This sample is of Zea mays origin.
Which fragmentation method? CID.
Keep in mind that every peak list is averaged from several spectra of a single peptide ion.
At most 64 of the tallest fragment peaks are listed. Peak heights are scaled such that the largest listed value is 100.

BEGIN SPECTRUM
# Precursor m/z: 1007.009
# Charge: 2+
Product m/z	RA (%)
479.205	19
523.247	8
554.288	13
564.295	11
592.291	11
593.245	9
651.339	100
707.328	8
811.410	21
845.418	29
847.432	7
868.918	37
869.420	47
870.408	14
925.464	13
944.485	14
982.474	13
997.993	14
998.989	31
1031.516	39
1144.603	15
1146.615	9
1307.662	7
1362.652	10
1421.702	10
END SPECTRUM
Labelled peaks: 651.339 y5 | 869.420 y15 2+ iso1 | 1031.516 y9 | 868.918 y15 2+ | 845.418 y7 | 811.410 y14 2+ | 479.205 b4 | 1144.603 y10 | 997.993 p-H2O 2+ | 944.485 y8 | 982.474 b8 | 554.288 y4 | 925.464 y16 2+ | 592.291 b5 | 564.295 y10-NH3 2+ | 1362.652 b12 | 1421.702 y12 | 1307.662 y11
Best candidate: YLN(+0.98)SINYLSVGHPPFYK
Est. probability: 0.99
Chemical formula: C97H137N21O26 | Calculated mass: 2012.0044 Da | Matched intensity: 83% | Bond coverage: 12 of 16 | Residues whose order the peaks leave open: G11-H12, P14-K17